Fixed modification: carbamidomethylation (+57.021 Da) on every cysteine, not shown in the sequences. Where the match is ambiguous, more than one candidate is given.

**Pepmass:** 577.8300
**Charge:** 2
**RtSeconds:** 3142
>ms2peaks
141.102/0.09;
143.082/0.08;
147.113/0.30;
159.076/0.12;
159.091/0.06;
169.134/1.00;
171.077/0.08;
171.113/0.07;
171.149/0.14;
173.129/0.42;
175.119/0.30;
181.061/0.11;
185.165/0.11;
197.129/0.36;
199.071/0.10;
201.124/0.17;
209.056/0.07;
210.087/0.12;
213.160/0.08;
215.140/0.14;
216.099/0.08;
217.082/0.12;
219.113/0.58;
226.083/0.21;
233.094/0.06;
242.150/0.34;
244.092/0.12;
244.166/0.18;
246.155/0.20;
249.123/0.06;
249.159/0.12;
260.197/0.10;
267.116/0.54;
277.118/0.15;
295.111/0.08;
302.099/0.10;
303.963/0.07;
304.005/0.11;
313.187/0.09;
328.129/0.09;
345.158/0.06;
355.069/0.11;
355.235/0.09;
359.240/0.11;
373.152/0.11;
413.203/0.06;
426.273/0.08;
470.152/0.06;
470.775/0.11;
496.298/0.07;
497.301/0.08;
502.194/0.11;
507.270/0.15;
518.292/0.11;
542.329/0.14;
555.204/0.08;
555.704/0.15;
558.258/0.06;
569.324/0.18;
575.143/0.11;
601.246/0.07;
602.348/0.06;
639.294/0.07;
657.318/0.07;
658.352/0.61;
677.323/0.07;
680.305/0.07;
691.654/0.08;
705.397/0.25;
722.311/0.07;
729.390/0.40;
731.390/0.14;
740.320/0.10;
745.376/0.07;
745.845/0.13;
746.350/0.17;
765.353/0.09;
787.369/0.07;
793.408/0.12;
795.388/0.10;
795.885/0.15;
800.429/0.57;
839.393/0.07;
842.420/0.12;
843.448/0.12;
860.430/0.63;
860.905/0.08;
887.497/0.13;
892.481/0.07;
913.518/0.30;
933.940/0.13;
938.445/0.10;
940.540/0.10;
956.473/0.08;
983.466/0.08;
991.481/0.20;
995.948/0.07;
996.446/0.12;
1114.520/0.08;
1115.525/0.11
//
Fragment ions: 175.119 (y1+ +R); 658.352 (y6+); 729.390 (y7+ +A); 800.429 (y8+ +A); 913.518 (y9+ +L); 143.082 (b2+ +AA); 242.150 (b3+ +V); 355.235 (b4+ +L); 426.273 (b5+ +A); 569.324 (prec-NH3++)
Best candidate: AAVLAAPSGLER
Estimated confidence: very high, 99%
Next best: none
PTMs: none
Calculated monoisotopic mass: 1153.6455 Da
Precursor mass error: -0.1 ppm
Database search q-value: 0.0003
Protein: Interferon regulatory factor 2 binding protein like (IRF2BPL, A0ABI0NYR9)
Location: 121-132
Protein's organism: Bos taurus
Precursor neutral mass: 1153.645 Da
Stretches of unproven order: P7-E11

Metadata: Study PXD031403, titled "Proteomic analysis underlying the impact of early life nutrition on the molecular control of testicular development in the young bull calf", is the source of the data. Species: Bos taurus. Experimental condition: material: testes parenchyma. Proteolytic enzyme: trypsin. Which instrument and fragmentation? Q Exactive and HCD.